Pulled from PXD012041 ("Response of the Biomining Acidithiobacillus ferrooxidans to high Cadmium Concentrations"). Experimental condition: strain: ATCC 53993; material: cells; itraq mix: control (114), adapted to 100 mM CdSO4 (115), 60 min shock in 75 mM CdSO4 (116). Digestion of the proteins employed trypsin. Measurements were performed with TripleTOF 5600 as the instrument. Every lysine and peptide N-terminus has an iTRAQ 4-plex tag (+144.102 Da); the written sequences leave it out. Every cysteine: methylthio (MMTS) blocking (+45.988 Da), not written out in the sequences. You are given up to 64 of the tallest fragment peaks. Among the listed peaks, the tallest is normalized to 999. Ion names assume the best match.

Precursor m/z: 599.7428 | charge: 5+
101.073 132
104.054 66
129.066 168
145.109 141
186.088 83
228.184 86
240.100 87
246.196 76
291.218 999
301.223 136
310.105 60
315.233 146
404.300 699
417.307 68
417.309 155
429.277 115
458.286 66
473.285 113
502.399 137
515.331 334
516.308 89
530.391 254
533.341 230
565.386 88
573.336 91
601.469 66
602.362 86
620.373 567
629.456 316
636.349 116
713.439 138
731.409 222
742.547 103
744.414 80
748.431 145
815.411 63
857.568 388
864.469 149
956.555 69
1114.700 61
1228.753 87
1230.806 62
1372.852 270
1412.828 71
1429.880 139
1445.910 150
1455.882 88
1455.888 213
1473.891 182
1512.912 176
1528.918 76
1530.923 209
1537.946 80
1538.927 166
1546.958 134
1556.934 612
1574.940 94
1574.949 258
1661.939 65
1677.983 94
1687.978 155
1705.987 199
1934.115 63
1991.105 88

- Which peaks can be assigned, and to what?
  291.218 [y1 +K] | 404.300 [y2 +I] | 533.341 [y3 +E] | 620.373 [y4 +S] | 748.431 [y5 +Q] | 417.307 [b1 +K] | 530.391 [b2 +I] | 629.456 [b3 +V] | 315.233 [b3^2] | 742.547 [b4 +I] | 857.568 [b5 +D] | 565.386 [b6^2 +K] | 1372.852 [b8 +EN] | 458.286 [b8^3] | 1473.891 [b9 +T] | 1574.949 [b10 +T] | 1705.987 [b11 +M] | 1934.115 [b13 +ID] | 1991.105 [b14 +G] | 864.469 [b20^3] | 515.331 [y3-18] | 516.308 [y3-17] | 602.362 [y4-18] | 731.409 [y5-17] | 1455.888 [b9-18] | 1556.934 [b10-18] | 1687.978 [b11-18] | 502.399 [a2] | 601.469 [a3] | 1445.910 [a9] | 1546.958 [a10] | 1677.983 [a11] | 129.066 [int(GA)] | 186.088 [int(GQ)] | 104.054 [imm M] | 145.109 [intact tag]

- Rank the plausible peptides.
  1) KIVIDKENTTMIDGAGQQSEIK [99%]

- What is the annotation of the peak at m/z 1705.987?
  What appears at m/z 1705.987 is b11, namely the first 11 residues (KIVIDKENTTM), charge 1+.

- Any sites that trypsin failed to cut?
  Yes: after K1 and K6 (2 in all).

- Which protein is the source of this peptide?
  Chaperonin GroEL (groEL, B5EN19), residues 322 to 343.

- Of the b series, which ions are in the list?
  b1, b2, b3, b4, b5, b6, b8, b9, b10, b11, b13, b14 and b20.